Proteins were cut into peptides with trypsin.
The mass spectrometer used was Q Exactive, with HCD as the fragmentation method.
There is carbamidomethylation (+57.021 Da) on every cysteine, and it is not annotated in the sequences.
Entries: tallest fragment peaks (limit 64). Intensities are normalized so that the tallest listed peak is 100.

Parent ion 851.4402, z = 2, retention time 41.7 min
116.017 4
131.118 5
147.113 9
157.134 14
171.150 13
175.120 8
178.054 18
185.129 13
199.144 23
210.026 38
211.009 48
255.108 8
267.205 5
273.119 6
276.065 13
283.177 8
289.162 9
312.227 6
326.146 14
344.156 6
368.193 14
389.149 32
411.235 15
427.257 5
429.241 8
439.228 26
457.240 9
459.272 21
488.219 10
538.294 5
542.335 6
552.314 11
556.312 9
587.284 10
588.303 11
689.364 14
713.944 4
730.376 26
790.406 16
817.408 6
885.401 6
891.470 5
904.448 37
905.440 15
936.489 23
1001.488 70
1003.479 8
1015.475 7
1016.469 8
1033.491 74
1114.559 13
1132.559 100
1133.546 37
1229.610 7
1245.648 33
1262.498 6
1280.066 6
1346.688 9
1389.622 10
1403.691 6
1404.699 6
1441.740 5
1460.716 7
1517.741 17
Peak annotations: 157.13 = a2 | 175.12 = y1 | 185.13 = b2 | 273.12 = internal-GGGT | 289.16 = y2 | 439.23 = b6-18 | 457.24 = b6 | 459.27 = y4 | 552.31 = b7-18 | 588.30 = y5 | 689.36 = y6 | 790.41 = y7 | 904.45 = y8 | 1015.48 = y9-18 | 1016.47 = y9-17 | 1033.49 = y9 | 1114.56 = b12 | 1132.56 = y10 | 1245.65 = y11 | 1346.69 = y12 | 1403.69 = y13 | 1404.70 = y13 isotope | 1460.72 = y14 | 1517.74 = y15
Candidates, best first:
1) IAGGGTIVENTTEGLNR, 99%
Calculated monoisotopic mass: 1700.8693 Da
Mass error: -2.0 ppm
Bond coverage: 14 of 16
Measured neutral mass: 1700.866 Da
Probable co-eluting peptide: VVICDLPSSPGQETAK [z=2] - 147.11 = y1 | 199.14 = b2 | 312.23 = b3 | 587.28 = b5 | 730.38 = y7 | 817.41 = y8 | 1001.49 = y10 | 1389.62 = y13